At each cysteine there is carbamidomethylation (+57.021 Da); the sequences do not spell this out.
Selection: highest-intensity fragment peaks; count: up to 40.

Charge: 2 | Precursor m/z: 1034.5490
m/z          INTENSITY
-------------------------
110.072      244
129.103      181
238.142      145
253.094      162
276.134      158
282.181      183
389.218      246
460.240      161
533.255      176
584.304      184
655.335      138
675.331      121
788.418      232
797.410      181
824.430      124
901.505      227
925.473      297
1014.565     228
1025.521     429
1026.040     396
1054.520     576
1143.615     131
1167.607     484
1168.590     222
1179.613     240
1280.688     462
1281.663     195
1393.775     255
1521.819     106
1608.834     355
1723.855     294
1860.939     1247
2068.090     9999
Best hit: AK[+8.0142]HDSQLLLEQAAASTNPR[+10.0083]
Certainty: 99%
PTMs: a heavy SILAC label on K2 and a heavy SILAC label on R19
Molecular formula: C74[13C]12H144N22[15N]6O30
Precursor neutral mass: 2067.083 Da
Assigned peaks: y2 +PR[+10.0083] = 282.181, y5 +STN = 584.304, y6 +A = 655.335, y8 +AA = 797.410, y9 +Q = 925.473, y10 +E = 1054.520, y11 +L = 1167.607, y12 +L = 1280.688, y13 +L = 1393.775, y14 +Q = 1521.819, y15 +S = 1608.834, y16 +D = 1723.855, y17 +H = 1860.939, b4 = 460.240, b6 +SQ = 675.331, b7 +L = 788.418, b8 +L = 901.505, b9 +L = 1014.565, b10 +E = 1143.615, p-NH3^2 = 1026.040, p = 2068.090, imm. H = 110.072

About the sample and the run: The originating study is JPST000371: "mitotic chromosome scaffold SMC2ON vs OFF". The specimen is from Gallus gallus. Experimental condition: material: mitotic chromosome scaffold; silac mix: SMC2 on versus SMC2 off. Digest: trypsin. The mass spectrometer used for acquisition was LTQ Orbitrap Velos.